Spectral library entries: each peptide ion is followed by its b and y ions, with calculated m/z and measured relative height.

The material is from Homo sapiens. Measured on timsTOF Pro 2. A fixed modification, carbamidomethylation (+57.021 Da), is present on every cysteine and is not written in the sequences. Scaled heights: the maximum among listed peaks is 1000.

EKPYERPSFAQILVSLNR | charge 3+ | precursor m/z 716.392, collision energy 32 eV
[
945.515 [1000] y16^2
588.346 [427] y5
603.301 [348] b10^2
1160.679 [320] y10
667.330 [287] b11^2
701.430 [230] y6
489.278 [129] y4
351.219 [62] y6^2
723.872 [62] b12^2
814.515 [62] y7
]

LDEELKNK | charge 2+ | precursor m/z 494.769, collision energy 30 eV
[
760.420 [1000] y6
631.377 [753] y5
502.335 [473] y4
358.161 [365] b3
487.203 [312] b4
229.118 [129] b2
]

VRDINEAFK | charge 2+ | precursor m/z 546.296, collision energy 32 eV
[
371.204 [1000] b3
494.261 [896] y4
294.181 [708] y2
727.373 [594] b6
484.288 [434] b4
798.410 [283] b7
945.479 [208] b8
598.331 [189] b5
]